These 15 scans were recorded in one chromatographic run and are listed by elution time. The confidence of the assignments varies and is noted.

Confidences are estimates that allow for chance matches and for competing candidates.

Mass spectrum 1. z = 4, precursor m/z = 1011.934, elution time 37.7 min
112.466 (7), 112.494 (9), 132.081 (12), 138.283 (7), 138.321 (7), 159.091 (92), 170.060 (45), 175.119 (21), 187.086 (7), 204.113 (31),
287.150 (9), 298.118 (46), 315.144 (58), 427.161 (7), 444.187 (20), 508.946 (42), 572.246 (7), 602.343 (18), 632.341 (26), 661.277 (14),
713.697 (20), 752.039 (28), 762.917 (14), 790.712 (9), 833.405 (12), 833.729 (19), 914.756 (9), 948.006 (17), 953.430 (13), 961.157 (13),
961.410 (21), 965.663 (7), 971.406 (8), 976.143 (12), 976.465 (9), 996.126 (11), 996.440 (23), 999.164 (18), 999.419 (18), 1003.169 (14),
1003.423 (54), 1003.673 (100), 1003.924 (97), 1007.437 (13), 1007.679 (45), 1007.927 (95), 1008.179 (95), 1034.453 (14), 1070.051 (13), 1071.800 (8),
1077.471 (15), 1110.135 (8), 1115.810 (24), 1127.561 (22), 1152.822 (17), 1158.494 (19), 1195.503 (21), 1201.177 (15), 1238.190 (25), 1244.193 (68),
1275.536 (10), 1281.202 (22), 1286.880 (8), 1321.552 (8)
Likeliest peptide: WQEQQDEDEDEDEDDEDEQIPSHP(ox)PRRPSHGKR, probability 20%; else WQEQQDEDEDEDEDDEDEQIPSHPP(ox)RRPSHGKR, probability 20%; else WQEQQDEDEDEDEDDEDEQIPSHPPRRP(ox)SHGKR, probability 20%; else WQEQQDEDEDEDEDDEDEQIPSHPPRRPSH(ox)GKR, probability 10%
Ions assigned for the leading candidate: y1 175.119, y10²⁺ 602.343, y13²⁺ 762.917, y13³⁺ 508.946, y16²⁺ 948.006, y16³⁺ 632.341, y18²⁺ 1070.051, y18³⁺ 713.697, y19²⁺ 1127.561, y19³⁺ 752.039, y23³⁺ 914.756, y26³⁺ 1034.453, y27³⁺ 1077.471, y28³⁺ 1115.810, y29³⁺ 1158.494, y30³⁺ 1201.177, y31³⁺ 1244.193, y32³⁺ 1286.880, b2 315.144, b3 444.187, b4 572.246, b2-NH3 298.118, b3-NH3 427.161, a2 287.150, precursor-H2O⁴⁺ 1007.437, precursor-NH3⁴⁺ 1007.679, imm. W 159.091, precursor-NH3⁴⁺ M+1 1007.927, precursor-NH3⁴⁺ M+2 1008.179

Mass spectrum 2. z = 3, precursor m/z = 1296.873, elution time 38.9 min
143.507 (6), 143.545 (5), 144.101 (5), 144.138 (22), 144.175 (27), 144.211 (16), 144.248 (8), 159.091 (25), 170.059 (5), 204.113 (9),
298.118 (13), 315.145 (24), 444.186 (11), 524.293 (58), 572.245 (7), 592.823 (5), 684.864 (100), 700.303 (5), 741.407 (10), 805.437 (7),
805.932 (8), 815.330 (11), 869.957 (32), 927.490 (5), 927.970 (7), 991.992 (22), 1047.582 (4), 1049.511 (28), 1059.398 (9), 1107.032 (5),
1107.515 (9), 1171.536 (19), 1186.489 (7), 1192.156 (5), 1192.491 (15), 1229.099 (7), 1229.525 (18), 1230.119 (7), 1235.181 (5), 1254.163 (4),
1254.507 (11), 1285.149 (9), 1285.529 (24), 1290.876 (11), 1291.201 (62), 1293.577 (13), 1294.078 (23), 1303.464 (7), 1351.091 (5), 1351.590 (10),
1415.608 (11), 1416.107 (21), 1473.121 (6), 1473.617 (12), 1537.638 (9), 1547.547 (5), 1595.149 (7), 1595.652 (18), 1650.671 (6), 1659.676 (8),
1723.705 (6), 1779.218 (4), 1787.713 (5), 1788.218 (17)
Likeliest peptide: WQEQQDEDEDEDEDDEDEQIPSHP(ox)PRRPSHGK, probability 20%; else WQEQQDEDEDEDEDDEDEQIPSHPP(ox)RRPSHGK, probability 20%; else WQEQQDEDEDEDEDDEDEQIPSHPPRRP(ox)SHGK, probability 20%; else WQEQQDEDEDEDEDDEDEQIPSHPPRRPSH(ox)GK, probability 10%
Ions assigned for the leading candidate: y9 1047.582, y9²⁺ 524.293, y10²⁺ 592.823, y12²⁺ 684.864, y13²⁺ 741.407, y14²⁺ 805.437, y15²⁺ 869.957, y17²⁺ 991.992, y18²⁺ 1049.511, y20²⁺ 1171.536, y22²⁺ 1293.577, y23²⁺ 1351.091, y24²⁺ 1415.608, y25²⁺ 1473.121, y26²⁺ 1537.638, y27²⁺ 1595.149, y30³⁺ 1192.156, b2 315.145, b3 444.186, b4 572.245, b5 700.303, b6 815.330, b8 1059.398, b10 1303.464, b12 1547.547, y28-NH3²⁺ 1650.671, y30-NH3²⁺ 1779.218, b2-NH3 298.118, precursor-H2O³⁺ 1290.876, precursor-NH3³⁺ 1291.201, imm. W 159.091, y14²⁺ M+1 805.932, y30³⁺ M+1 1192.491, y22²⁺ M+1 1294.078, y23²⁺ M+1 1351.590, y24²⁺ M+1 1416.107, y25²⁺ M+1 1473.617, y27²⁺ M+1 1595.652

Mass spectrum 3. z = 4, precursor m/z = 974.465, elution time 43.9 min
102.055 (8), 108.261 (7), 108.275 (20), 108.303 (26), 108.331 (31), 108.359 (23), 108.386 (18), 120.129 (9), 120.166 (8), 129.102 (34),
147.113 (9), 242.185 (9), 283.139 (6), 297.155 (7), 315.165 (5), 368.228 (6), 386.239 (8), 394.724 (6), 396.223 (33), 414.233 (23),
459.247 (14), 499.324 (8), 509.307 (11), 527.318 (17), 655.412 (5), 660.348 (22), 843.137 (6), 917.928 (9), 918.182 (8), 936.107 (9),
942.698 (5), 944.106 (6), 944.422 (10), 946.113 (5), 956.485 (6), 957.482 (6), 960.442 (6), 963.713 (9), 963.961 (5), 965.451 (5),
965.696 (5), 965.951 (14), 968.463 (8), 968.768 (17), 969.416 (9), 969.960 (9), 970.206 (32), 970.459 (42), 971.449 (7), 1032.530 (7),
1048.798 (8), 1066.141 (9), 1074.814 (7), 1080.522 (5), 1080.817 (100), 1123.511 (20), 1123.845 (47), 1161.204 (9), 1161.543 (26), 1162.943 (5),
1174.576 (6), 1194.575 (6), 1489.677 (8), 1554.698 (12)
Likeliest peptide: GGLSVIKPPTDEQQQRPQEEEEEEEDEKPQCKGK, probability 90%
Mods: none | Residues the ladder does not order: G1-S4, P8-E24, E25-D26, P29-G33
Ions assigned: y1 147.113, y6 660.348, y7²⁺ 394.724, y8²⁺ 459.247, y10 1161.543, y27³⁺ 1080.817, y28³⁺ 1123.511, y29³⁺ 1161.204, b4 315.165, b5 414.233, b6 527.318, b7 655.412, b26²⁺ 1489.677, y1-H2O 129.102, b4-H2O 297.155, b5-H2O 396.223, b6-H2O 509.307, b8-NH3²⁺ 368.228, a5 386.239, a6 499.324, precursor-H2O⁴⁺ 969.960, precursor-NH3⁴⁺ 970.206, int(IK) 242.185, imm. E 102.055, precursor-NH3⁴⁺ M+1 970.459, y28³⁺ M+1 1123.845

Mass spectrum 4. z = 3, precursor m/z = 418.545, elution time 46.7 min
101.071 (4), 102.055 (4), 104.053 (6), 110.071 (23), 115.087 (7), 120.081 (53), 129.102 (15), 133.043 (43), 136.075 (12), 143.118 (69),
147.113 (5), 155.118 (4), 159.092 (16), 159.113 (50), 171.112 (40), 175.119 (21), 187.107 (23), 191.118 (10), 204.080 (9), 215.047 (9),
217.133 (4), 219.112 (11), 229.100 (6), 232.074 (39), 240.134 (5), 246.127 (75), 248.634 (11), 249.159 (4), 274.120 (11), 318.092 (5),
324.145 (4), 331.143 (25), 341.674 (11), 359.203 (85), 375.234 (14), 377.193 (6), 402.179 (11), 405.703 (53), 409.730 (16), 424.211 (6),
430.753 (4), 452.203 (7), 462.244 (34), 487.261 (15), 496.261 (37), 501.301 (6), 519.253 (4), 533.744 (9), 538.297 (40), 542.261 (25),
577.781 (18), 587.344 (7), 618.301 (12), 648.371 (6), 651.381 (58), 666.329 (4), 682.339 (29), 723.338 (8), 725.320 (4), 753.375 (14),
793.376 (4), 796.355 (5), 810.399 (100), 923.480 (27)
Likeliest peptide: VAC(cam)IGAWHP(ox)AR, probability 75%
Ions assigned: y1 175.119, y3 359.203, y4 496.261, y4²⁺ 248.634, y5 682.339, y5²⁺ 341.674, y6 753.375, y6²⁺ 377.193, y7 810.399, y7²⁺ 405.703, y8 923.480, y8²⁺ 462.244, y9²⁺ 542.261, y10²⁺ 577.781, b2 171.112, b3 331.143, y7-NH3 793.376, y9-NH3²⁺ 533.744, a2 143.118, int(AC(cam)-CO) 204.080, int(AC(cam)) 232.074, int(C(cam)I-CO) 246.127, int(C(cam)I) 274.120, int(WH) 324.145, int(AC(cam)IG) 402.179, int(GAWH) 452.203, imm. H 110.071, imm. C(cam) 133.043, imm. W 159.092

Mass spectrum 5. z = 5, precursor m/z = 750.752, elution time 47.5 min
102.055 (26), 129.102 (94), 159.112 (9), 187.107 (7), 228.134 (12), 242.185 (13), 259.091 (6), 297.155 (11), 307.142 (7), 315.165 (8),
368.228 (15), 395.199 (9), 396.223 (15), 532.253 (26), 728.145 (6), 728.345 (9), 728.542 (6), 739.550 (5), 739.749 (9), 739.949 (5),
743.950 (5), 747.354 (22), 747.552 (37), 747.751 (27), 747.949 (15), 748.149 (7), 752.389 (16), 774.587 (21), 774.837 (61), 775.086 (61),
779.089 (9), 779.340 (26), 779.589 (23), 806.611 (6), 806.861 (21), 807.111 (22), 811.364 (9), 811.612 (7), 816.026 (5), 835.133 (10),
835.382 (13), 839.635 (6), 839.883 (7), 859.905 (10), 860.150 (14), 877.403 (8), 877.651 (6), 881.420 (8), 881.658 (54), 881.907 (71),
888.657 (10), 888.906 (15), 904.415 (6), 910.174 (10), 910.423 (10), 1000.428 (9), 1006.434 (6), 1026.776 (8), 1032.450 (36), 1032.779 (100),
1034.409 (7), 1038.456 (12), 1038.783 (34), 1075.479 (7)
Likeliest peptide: GGLSVIKPPTDEQ(-nh3)QQRPQEEEEEEEDEKPQC(cam)K, probability 10%; else GGLSVIKPPTDEQQ(-nh3)QRPQEEEEEEEDEKPQC(cam)K, probability 10%; else GGLSVIKPPTDEQQQ(-nh3)RPQEEEEEEEDEKPQC(cam)K, probability 10%; else GGLSVIKPPTDEQQQRPQ(-nh3)EEEEEEEDEKPQC(cam)K, probability 10%
Ions assigned for the leading candidate: y2 307.142, y4 532.253, y6²⁺ 395.199, y7 904.415, b3 228.134, b4 315.165, y1-H2O 129.102, b4-H2O 297.155, b5-H2O 396.223, imm. E 102.055

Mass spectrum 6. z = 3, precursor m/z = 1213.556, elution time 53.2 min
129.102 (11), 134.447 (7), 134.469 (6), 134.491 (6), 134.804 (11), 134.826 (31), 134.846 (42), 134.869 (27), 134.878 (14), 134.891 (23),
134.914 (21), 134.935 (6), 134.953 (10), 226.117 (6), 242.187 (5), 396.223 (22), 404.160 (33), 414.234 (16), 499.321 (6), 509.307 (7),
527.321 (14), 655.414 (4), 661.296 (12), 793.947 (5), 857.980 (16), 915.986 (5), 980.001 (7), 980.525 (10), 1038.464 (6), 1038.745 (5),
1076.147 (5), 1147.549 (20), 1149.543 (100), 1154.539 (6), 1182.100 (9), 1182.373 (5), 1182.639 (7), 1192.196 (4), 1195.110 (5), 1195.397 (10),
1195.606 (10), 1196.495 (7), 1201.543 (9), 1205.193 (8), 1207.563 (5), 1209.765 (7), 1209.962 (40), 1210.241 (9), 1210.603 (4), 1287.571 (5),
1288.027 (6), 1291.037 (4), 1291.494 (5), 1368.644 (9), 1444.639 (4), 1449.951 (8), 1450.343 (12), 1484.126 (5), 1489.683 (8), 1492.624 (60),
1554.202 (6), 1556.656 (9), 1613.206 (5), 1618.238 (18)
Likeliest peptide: GGLSVIKPPTDEQQQRPQEEEEEEEDEKPQC(cam), probability 60%
Ions assigned: y3 404.160, y5 661.296, y24²⁺ 1492.624, y25²⁺ 1556.656, y26²⁺ 1613.206, b5 414.234, b6 527.321, b7 655.414, b18²⁺ 980.525, b26²⁺ 1489.683, b27²⁺ 1554.202, b28²⁺ 1618.238, y24-NH3²⁺ 1484.126, b5-H2O 396.223, b6-H2O 509.307, a6 499.321, precursor-H2O³⁺ 1207.563

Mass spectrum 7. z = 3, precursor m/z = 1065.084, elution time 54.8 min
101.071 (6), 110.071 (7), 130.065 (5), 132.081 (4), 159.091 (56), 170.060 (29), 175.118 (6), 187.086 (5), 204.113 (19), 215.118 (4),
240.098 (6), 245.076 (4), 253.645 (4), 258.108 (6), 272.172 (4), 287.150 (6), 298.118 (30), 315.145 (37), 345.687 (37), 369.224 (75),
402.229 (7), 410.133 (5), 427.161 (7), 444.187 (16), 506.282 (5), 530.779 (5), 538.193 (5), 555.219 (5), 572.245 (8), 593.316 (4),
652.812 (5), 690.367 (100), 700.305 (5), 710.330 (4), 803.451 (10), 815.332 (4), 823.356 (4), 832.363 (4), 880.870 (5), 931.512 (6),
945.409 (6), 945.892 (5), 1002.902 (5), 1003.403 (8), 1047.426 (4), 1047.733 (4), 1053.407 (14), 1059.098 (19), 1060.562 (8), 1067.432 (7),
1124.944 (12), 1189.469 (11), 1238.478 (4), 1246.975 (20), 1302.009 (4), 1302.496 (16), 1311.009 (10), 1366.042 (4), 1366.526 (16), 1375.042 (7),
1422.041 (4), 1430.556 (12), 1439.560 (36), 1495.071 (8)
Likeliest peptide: not identified

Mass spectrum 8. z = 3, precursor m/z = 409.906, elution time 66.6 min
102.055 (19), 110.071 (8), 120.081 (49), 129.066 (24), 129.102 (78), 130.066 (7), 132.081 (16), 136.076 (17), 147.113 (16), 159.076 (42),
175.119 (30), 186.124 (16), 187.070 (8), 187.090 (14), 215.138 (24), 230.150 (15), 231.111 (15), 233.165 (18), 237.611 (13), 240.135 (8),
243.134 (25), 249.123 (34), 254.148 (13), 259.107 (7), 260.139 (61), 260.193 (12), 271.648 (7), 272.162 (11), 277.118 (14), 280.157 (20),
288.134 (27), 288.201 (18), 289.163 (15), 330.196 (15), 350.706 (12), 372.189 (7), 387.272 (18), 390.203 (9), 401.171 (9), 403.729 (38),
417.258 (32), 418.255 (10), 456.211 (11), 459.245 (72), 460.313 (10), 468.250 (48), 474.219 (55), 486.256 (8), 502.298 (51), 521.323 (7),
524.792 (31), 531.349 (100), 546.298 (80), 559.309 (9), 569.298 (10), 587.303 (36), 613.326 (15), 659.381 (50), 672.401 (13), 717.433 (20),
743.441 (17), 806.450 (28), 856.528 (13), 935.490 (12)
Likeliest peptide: DAGKIAGLN(deam)VLR, probability 99%
Mods: deamidation on N9 | Residues the ladder does not order: D1-A2, G3-K4
Ions assigned: y1 175.119, y2 288.201, y3 387.272, y4 502.298, y6 672.401, y7 743.441, y8 856.528, y10²⁺ 521.323, b2 187.070, b4 372.189, b7 613.326, b5-NH3 468.250, a2 159.076

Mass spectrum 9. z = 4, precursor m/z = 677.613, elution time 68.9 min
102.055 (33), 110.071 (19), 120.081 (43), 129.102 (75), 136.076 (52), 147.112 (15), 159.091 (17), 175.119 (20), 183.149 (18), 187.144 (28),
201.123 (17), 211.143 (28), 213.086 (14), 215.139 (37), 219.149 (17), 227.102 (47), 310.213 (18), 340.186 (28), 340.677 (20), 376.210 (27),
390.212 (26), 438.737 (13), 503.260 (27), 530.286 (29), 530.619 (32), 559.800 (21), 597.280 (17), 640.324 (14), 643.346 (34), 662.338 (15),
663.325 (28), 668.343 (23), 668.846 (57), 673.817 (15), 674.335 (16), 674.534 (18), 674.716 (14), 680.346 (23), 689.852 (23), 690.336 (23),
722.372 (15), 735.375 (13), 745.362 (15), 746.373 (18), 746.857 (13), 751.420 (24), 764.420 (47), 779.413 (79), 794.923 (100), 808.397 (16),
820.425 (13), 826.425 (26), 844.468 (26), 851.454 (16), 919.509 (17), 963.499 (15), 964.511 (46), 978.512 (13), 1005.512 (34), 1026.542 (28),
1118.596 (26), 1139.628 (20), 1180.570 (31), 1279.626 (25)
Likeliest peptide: GHRIESVPELPLVVSDSAESVEKTK selected as M+1, probability 90%
Mods: none | Residues the ladder does not order: G1-S6, P11-L12, S15-D16, S17-K23
Ions assigned: y1 147.112, y9 978.512, y11 1180.570, y12 1279.626, y12²⁺ 640.324, y13²⁺ 689.852, y15²⁺ 794.923, y15³⁺ 530.286, y16²⁺ 851.454, y18²⁺ 964.511, y18³⁺ 643.346, b6 680.346, b6²⁺ 340.677, b7 779.413, b7²⁺ 390.212, b8²⁺ 438.737, b9 1005.512, b9²⁺ 503.260, b10 1118.596, b10²⁺ 559.800, b23³⁺ 820.425, y1-H2O 129.102, b6-H2O 662.338, b6-NH3 663.325, a7 751.420, int(LP-CO) 183.149, int(LP) 211.143, int(PE) 227.102, int(PLV) 310.213, int(PEL) 340.186, imm. E 102.055, imm. H 110.071, y15³⁺ M+1 530.619

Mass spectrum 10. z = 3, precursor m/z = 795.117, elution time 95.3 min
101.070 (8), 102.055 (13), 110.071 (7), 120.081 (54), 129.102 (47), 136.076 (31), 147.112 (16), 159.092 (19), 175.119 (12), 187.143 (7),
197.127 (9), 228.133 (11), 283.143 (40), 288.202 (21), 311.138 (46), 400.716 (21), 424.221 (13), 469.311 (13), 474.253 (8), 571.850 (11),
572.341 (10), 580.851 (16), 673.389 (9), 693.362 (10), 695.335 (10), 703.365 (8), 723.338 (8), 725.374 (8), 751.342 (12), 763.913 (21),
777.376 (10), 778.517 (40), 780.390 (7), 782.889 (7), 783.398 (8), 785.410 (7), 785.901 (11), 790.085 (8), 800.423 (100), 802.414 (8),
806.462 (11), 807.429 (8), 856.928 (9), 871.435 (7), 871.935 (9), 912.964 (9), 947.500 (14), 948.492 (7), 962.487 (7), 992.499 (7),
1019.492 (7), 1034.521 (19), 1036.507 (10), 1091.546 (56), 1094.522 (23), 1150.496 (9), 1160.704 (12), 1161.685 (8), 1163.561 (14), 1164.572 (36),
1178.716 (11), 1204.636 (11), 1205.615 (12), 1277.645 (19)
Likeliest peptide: KLNLPVLPTTTIGSFPQTADLR selected as M+1, probability 90%
Mods: none | Residues the ladder does not order: K1-L4, P5-L7, P8-T11, Q17-D20
Ions assigned: y1 175.119, y2 288.202, y6 703.365, y7 800.423, y7²⁺ 400.716, y8 947.500, y8²⁺ 474.253, y9 1034.521, y10 1091.546, y11 1204.636, b4 469.311, b7 778.517, b11 1178.716, y7-NH3 783.398, b11-H2O 1160.704, b11-NH3 1161.685, b11-H2O²⁺ 580.851, int(PV) 197.127, int(LN) 228.133, imm. Q 101.070, imm. F 120.081

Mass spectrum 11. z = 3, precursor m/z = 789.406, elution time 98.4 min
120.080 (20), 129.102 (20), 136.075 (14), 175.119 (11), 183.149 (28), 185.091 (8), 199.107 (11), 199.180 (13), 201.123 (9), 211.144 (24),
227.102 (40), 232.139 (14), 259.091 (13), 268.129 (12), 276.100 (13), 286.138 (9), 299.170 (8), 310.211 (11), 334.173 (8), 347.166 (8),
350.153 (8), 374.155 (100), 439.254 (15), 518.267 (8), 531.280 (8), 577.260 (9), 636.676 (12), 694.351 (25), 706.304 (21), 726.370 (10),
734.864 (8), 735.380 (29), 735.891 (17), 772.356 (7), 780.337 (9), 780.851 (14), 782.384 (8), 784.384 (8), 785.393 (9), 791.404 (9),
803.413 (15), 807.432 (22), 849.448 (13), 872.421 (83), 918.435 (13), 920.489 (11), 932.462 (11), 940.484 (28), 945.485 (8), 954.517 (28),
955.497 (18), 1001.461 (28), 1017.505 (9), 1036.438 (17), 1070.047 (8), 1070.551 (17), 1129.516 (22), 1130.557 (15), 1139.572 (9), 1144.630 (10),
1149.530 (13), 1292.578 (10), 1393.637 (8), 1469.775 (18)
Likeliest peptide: TNDRPSIGNLAGANSLLNALPEE, probability 75%
Ions assigned: y3 374.155, y7 785.393, b7 784.384, b11 1139.572, b15²⁺ 734.864, b16²⁺ 791.404, b19²⁺ 940.484, y2-H2O 259.091, b16-H2O²⁺ 782.384

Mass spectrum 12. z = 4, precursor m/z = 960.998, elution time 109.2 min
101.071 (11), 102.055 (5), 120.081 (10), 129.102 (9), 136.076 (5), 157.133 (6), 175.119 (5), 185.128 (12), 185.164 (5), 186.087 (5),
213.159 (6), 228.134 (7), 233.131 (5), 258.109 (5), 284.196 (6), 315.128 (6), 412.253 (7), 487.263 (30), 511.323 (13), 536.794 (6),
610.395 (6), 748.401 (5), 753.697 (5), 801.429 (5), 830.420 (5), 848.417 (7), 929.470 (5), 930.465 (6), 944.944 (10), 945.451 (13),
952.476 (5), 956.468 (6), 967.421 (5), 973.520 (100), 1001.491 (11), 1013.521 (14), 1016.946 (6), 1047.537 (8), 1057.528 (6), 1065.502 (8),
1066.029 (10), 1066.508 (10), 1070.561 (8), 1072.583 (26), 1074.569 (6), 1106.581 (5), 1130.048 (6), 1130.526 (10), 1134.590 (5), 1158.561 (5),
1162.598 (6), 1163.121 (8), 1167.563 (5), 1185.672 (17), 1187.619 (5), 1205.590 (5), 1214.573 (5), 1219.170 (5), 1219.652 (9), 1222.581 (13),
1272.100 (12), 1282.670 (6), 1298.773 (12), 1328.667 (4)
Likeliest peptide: ALVQVVNC(cam)N(deam)GERVFDGELQEGQVLIVPQNFAVAAR, probability 80%; else ALVQVVN(deam)C(cam)NGERVFDGELQEGQVLIVPQNFAVAAR, probability 15%
Ions assigned for the leading candidate: y1 175.119, y7 748.401, y9 973.520, y9²⁺ 487.263, y10 1072.583, y10²⁺ 536.794, y11 1185.672, y12 1298.773, b2 185.128, b3 284.196, b4 412.253, b5 511.323, b6 610.395, b17²⁺ 944.944, b18²⁺ 1001.491, b19²⁺ 1065.502, b20²⁺ 1130.048, b21²⁺ 1158.561, b22²⁺ 1222.581, b23²⁺ 1272.100, b24²⁺ 1328.667, b11-H2O 1167.563, a2 157.133, int(LV-CO) 185.164, int(GQ) 186.087, int(LV) 213.159, int(VQ) 228.134, int(QE) 258.109, int(QEG) 315.128, imm. Q 101.071, imm. E 102.055, imm. F 120.081, b17²⁺ M+1 945.451

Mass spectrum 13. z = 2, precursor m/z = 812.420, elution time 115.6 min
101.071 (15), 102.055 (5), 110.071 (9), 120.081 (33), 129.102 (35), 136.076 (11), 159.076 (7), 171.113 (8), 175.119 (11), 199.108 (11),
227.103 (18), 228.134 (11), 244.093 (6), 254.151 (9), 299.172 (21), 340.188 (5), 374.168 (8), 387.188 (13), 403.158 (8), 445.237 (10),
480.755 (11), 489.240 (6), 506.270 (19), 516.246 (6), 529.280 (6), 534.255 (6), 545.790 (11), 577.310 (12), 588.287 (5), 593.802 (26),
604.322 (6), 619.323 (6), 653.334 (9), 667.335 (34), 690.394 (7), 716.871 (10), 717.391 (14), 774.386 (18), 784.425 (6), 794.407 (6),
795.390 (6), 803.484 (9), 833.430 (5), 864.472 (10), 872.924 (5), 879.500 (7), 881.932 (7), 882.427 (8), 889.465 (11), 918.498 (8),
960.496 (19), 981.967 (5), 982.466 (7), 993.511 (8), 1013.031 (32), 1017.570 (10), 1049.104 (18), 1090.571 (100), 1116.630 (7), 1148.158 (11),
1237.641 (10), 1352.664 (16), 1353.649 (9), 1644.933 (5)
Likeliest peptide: GTIDFPEFLNLMAR, probability 90%
Mods: none | Cleavage: one end was not made by the enzyme | Residues the ladder does not order: G1-T2, F8-L9, N10-A13
Ions assigned: y1 175.119, y5 604.322, y7 864.472, y8 993.511, y9 1090.571, y9²⁺ 545.790, y10 1237.641, y10²⁺ 619.323, y11 1352.664, b2 159.076, b4 387.188, b5 534.255, b3-H2O 254.151, b5-H2O 516.246, int(FPE) 374.168, imm. E 102.055, imm. F 120.081

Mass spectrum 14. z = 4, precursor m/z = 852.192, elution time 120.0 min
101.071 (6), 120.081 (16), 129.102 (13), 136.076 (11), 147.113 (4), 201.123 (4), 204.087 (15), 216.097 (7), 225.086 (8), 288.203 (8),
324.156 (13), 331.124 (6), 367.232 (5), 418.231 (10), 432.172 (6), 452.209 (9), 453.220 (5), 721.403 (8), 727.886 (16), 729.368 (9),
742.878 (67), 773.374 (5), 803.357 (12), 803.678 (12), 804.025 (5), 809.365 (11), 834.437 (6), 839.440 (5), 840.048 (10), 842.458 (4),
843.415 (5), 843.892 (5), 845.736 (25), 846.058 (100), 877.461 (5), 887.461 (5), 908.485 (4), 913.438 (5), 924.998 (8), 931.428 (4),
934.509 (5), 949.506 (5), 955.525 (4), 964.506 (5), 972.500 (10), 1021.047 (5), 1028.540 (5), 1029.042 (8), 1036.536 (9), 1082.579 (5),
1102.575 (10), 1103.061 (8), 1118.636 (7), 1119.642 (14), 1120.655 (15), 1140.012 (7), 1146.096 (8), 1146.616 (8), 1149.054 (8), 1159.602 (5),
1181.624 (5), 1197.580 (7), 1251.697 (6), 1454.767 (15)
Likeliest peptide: TNDTPMIGTLAGANSLLN(-nh3)ALPEEVIQHTFNLK, probability 35%
Ions assigned: y1 147.113, y7 887.461, y12 1454.767, y12²⁺ 727.886, y16²⁺ 924.998, y21²⁺ 1146.096, y22²⁺ 1181.624, b2 216.097, b3 331.124, b4 432.172, b9 931.428, y1-H2O 129.102, imm. Q 101.071, imm. F 120.081

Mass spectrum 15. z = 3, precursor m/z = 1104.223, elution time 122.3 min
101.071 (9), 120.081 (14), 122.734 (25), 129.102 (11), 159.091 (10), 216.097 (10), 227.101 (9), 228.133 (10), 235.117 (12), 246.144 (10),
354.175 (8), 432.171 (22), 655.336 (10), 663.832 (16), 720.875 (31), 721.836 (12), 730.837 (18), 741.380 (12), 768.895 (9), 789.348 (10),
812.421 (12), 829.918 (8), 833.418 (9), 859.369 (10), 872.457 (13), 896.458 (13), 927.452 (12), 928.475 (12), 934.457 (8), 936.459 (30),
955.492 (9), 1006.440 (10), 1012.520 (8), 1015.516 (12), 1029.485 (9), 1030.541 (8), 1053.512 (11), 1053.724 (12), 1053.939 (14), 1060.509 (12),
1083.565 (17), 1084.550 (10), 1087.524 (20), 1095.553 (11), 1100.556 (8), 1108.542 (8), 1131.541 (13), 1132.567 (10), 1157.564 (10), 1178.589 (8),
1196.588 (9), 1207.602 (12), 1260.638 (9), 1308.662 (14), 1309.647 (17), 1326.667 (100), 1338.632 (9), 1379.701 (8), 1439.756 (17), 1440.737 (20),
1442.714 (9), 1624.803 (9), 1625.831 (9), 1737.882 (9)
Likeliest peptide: TNDTPM(ox)IGTLAGANSLLNALPEEVIQHTFNL, probability 85%
Mods: oxidation on M6 | Cleavage: one end was not made by the enzyme | Residues the ladder does not order: T1-N2, D3-T4, P5-I7, G8-L10, G12-L16, N18-A19, P21-E22, E23-V24, I25-F29, N30-L31
Ions assigned: y2 246.144, y7 872.457, y9 1100.556, y11 1326.667, y11²⁺ 663.832, y12 1439.756, y14 1624.803, y15 1737.882, b2 216.097, b4 432.171, b7 789.348, b10 1060.509, b11 1131.541, y2-H2O 228.133, y6-H2O 741.380, y9-NH3 1083.565, y11-H2O 1308.662, y11-NH3 1309.647, y11-NH3²⁺ 655.336, imm. Q 101.071, imm. F 120.081

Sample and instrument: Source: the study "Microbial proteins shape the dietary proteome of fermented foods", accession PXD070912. The protease used was trypsin. The peptide ions were fragmented by HCD; the mass spectrometer was Orbitrap Exploris 480.